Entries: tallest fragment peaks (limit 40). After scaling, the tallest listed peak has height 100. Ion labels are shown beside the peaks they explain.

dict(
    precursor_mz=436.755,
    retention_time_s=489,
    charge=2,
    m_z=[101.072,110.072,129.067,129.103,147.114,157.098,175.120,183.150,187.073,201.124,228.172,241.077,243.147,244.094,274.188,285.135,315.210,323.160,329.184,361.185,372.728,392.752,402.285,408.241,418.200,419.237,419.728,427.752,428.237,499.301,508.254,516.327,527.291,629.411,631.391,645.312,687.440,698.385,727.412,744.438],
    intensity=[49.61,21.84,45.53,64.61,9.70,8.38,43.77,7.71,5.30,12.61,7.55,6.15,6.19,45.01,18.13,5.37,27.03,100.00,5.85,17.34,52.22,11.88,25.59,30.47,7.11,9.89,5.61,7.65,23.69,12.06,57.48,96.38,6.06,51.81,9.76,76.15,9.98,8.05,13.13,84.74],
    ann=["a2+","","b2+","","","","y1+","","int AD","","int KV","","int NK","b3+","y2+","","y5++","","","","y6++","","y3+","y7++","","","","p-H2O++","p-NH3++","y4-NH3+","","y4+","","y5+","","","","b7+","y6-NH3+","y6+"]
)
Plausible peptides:
- GADLNKVR [99%]
Cleavages seen: 7 of 7; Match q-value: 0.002; Protein: ATP-dependent Clp protease ATP-binding subunit ClpC (SAMN02745219_02750, A0A1M6JZ95); Protein positions: 129-136; Neutral mass: 871.495 Da; Specificity: one end was not made by the enzyme; Order taken from the database: none

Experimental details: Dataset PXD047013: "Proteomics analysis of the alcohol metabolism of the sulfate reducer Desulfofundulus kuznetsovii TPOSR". Sample: Desulfofundulus sp. TPOSR. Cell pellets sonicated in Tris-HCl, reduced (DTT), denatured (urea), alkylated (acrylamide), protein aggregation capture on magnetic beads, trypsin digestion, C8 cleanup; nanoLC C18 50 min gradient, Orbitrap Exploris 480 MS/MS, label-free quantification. Sample details: strain: TPOSR (DSM 110707); genome: GCF_011393055.1; material: cells; treatment: methanol (20 mM) as electron donor; time: mid-exponential phase. Enzymatic digestion was performed using trypsin. The instrument was Orbitrap Exploris 480, and the fragmentation method was HCD.